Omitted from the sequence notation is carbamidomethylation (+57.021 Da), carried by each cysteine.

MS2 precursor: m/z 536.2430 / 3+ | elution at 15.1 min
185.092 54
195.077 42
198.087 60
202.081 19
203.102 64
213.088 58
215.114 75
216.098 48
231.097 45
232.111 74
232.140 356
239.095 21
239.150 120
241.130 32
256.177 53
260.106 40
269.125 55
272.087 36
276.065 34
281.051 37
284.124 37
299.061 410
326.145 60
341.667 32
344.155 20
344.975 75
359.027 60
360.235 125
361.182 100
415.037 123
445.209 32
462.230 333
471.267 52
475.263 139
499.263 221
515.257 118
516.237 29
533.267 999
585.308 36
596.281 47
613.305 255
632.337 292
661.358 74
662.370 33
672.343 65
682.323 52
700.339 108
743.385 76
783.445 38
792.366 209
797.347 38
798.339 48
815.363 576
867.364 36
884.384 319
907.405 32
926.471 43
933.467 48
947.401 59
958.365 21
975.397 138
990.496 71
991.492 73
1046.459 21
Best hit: VRGGENSDCVATEGR (confidence 0.90)
Formula: C61H103N23O26S; Theoretical neutral mass: 1605.7165 Da; Precursor error: -5.8 ppm; Bond coverage: 10 of 14; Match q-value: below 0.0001; From protein: Mitotubule-associated protein Gb4 (LMXM_26_1950, E9AYH5); Location: 2539-2553; Neutral mass: 1605.707 Da; Stretches of unproven order: V1-R2, G3-E5, G14-R15
Ion assignments:
185.092 54 none
195.077 42 none
198.087 60 none
202.081 19 internal-NS
203.102 64 internal-TE-CO
213.088 58 internal-TE-H2O
215.114 75 y(2)-NH3
216.098 48 none
231.097 45 internal-TE
232.111 74 internal-CV-CO
232.140 356 y(2)
239.095 21 none
239.150 120 b(2)-NH3
241.130 32 b(5)-H2O++
256.177 53 b(2)
260.106 40 internal-CV
269.125 55 none
272.087 36 none
276.065 34 internal-DC
281.051 37 none
284.124 37 none
299.061 410 none
326.145 60 none
341.667 32 b(7)-H2O++
344.155 20 y(3)-NH3
344.975 75 none
359.027 60 none
360.235 125 none
361.182 100 y(3)
415.037 123 none
445.209 32 y(4)-NH3
462.230 333 y(4)
471.267 52 a(5)
475.263 139 none
499.263 221 b(5)
515.257 118 y(5)-H2O
516.237 29 y(5)-NH3
533.267 999 y(5)
585.308 36 a(6)
596.281 47 b(6)-NH3
613.305 255 b(6)
632.337 292 y(6)
661.358 74 none
662.370 33 none
672.343 65 a(7)
682.323 52 b(7)-H2O
700.339 108 b(7)
743.385 76 none
783.445 38 none
792.366 209 y(7)
797.347 38 b(8)-H2O
798.339 48 b(8)-NH3
815.363 576 b(8)
867.364 36 none
884.384 319 none
907.405 32 none
926.471 43 none
933.467 48 none
947.401 59 a(9)
958.365 21 b(9)-NH3
975.397 138 b(9)
990.496 71 none
991.492 73 none
1046.459 21 none

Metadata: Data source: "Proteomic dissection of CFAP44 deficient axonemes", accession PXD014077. The sample originates from Leishmania mexicana MHOM/GT/2001/U1103. Conditions of this sample: strain: MHOM/GT/2001/U1103 Cas9 T7; material: flagellar skeletons (axonemes) of promastigotes; genotype: parental (Cas9 T7); extract: detergent- and salt-insoluble flagellar skeleton fraction. Proteins were proteolysed with trypsin. How were the spectra acquired? On Q Exactive, using HCD.